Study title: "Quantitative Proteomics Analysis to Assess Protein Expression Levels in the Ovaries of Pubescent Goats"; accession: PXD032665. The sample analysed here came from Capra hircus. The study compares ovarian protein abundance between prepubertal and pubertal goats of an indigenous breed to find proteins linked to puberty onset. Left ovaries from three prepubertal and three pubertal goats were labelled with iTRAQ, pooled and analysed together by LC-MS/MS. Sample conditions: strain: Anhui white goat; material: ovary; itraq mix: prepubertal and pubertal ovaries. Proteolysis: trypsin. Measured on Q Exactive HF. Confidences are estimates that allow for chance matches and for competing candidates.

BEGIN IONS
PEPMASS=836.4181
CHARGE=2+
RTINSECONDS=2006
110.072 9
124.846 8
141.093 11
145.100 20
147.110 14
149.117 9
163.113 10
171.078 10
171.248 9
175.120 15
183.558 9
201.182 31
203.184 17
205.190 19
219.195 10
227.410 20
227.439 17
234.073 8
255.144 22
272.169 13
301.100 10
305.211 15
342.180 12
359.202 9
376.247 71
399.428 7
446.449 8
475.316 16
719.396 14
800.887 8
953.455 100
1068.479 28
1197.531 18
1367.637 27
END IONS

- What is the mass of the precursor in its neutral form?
  From (m/z − 1.00728) × 2 we get 1670.822 Da.

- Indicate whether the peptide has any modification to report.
  Yes. What should be reported: an iTRAQ 8-plex tag on the N-terminus, deamidation on N4 and carbamidomethylation on C6.

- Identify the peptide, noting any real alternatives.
  [iTRAQ8plex]-AVEN[Deamidated]YC[Carbamidomethyl]ASISPR, 0.99

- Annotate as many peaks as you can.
  175.120  y1
272.169  y2
359.202  y3
953.455  y8
1068.479  y9
1197.531  y10
376.247  b1
475.316  b2
719.396  b4
255.144  y2-NH3
342.180  y3-NH3
305.211  intact tag

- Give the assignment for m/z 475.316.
  Identity of m/z 475.316: b2 - the first 2 residues (AV), charge 1+.

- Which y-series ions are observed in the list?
  y1, y2, y3, y8, y9 and y10.

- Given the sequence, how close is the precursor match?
  Error in ppm: -1.5 (calculated m/z 836.4193).

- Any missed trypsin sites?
  No site was missed.